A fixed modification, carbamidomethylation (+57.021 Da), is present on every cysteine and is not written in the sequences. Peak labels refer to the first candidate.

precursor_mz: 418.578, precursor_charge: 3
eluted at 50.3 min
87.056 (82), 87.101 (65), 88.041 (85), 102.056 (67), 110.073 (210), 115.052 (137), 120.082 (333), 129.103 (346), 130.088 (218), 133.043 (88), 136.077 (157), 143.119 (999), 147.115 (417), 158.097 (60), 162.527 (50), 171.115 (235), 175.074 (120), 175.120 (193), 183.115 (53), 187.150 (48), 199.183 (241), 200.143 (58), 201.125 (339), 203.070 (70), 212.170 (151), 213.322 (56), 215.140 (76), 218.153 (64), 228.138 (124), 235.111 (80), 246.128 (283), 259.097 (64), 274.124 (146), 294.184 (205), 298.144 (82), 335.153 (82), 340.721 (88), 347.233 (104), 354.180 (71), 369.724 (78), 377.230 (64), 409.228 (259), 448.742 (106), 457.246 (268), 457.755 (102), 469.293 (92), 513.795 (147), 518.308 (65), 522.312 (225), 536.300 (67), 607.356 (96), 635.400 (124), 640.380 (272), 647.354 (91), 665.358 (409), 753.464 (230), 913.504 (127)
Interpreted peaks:
ion	m/z
y(1) +K	147.115
y(3) +SL	347.233
y(6) +GHV	640.380
y(7) +L	753.464
y(7)++	377.230
y(8) +C	913.504
y(8)++	457.246
y(9)++ +I	513.795
b(2) +GG	115.052
b(3) +L	228.138
y(1)-H2O	129.103
y(1)-NH3	130.088
y(4)-NH3++	215.140
y(8)-NH3++	448.742
a(2)	87.056
a(3)	200.143
imm. H	110.073
imm. C(cam)	133.043
Potential peptides: {"GGLICLGHVSLK": 0.99}
Molecular formula: C55H96N16O15S | Monoisotopic mass: 1252.6962 Da | Share of listed intensity explained: 34% | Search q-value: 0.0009 | From protein: PDZ domain-containing protein 8 (PDZD8, Q8NEN9) | Position in protein: 724-735 | Taxon: Homo sapiens | Measured neutral mass: 1252.712 Da

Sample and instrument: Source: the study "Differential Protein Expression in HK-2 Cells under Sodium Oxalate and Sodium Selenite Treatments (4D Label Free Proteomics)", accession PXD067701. Organism(s): Homo sapiens. Sample details: strain: HK-2; material: cells. Protein cleavage by trypsin. Instrument = Q Exactive; fragmentation = HCD.